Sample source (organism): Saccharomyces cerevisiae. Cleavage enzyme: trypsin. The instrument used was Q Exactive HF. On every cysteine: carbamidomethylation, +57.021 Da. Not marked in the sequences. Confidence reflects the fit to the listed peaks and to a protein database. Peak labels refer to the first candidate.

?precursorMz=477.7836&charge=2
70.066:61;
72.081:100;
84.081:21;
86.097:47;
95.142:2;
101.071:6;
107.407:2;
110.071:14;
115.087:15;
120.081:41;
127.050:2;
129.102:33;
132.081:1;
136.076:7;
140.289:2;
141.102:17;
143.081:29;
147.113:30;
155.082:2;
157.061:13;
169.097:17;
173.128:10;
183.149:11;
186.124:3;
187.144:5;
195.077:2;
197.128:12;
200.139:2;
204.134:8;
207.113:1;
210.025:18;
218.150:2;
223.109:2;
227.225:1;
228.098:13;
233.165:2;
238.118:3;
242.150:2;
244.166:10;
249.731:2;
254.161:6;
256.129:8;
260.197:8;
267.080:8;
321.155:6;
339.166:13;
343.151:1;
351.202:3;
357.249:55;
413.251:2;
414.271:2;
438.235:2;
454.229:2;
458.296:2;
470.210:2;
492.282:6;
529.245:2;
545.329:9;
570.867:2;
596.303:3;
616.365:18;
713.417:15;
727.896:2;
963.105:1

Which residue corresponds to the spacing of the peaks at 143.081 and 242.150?
Delta = 99.069; match: valine (V) (residue mass 99.068).

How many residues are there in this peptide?
Its length is 10 residues.

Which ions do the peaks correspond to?
y1	147.113
y2	260.197
y3	357.249
y4	458.296
y5	545.329
y6	616.365
y7	713.417
b2	143.081
b3	242.150
y1-H2O	129.102
a2	115.087
internal PA-CO	141.102
internal PA	169.097
internal VP	197.128
internal PAS-H2O	238.118
internal PAS	256.129
internal PASTP	454.229
imm(P)	70.066
imm(V)	72.081
imm(K-NH3)	84.081
imm(L/I)	86.097

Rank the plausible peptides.
* AAVPASTPLK (confident)

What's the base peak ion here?
m/z 72.081 is due to imm(V), that is, the immonium ion of valine.

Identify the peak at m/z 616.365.
Assignment for m/z 616.365: y6, i.e. the last 6 residues (ASTPLK), charge 1+.

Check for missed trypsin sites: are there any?
Missed sites: 0.